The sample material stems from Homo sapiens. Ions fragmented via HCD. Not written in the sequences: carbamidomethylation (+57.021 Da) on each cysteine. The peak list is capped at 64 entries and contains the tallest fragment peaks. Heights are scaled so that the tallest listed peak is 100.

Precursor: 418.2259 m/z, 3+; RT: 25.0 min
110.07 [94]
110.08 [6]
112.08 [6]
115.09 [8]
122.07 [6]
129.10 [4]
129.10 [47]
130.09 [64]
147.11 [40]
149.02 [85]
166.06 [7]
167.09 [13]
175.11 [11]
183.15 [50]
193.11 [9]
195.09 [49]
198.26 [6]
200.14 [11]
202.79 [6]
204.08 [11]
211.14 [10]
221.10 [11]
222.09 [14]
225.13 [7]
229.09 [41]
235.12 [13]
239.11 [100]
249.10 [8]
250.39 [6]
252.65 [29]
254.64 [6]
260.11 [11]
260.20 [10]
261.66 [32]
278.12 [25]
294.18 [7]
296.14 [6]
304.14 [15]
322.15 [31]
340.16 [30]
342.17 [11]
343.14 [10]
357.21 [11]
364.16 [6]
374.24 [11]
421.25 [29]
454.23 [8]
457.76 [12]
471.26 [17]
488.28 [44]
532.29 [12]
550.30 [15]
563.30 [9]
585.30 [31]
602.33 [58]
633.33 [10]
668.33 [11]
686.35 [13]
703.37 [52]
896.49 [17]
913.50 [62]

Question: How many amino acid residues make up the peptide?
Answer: Peptide length = 11 residues.

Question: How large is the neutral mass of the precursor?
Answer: 1251.656 Da; that is (m/z − 1.00728) times 3.

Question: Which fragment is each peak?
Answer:
147.11 y1
260.20 y2
374.24 y3
488.28 y4
602.33 y5
703.37 y6
913.50 y8
340.16 b3
550.30 b5
129.10 y1-H2O
130.09 y1-NH3
357.21 y3-NH3
471.26 y4-NH3
585.30 y5-NH3
686.35 y6-NH3
896.49 y8-NH3
322.15 b3-H2O
532.29 b5-H2O
633.33 b6-H2O
175.11 a2
183.15 internal-PL-CO
211.14 internal-PL
221.10 internal-TH-H2O
229.09 internal-NN
235.12 internal-HP
239.11 internal-TH
343.14 internal-NNN
110.07 imm(H)

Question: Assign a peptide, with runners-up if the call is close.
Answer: {"TTHPLTNNNIK": "fairly high", "THTPLTNNNIK": "very low"}
The order of two neighbouring residues is in doubt.

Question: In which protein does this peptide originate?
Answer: Golgi phosphoprotein 3 (GOLPH3, Q9H4A6), residues 200 to 210.

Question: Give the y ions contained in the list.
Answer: y1, y2, y3, y4, y5, y6 and y8.

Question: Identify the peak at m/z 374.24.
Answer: m/z 374.24 is labelled y3, which refers to the last 3 residues (NIK), charge 1+.

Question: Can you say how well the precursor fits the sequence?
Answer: Referenced to the computed m/z of 418.2263, the error is -1.0 ppm.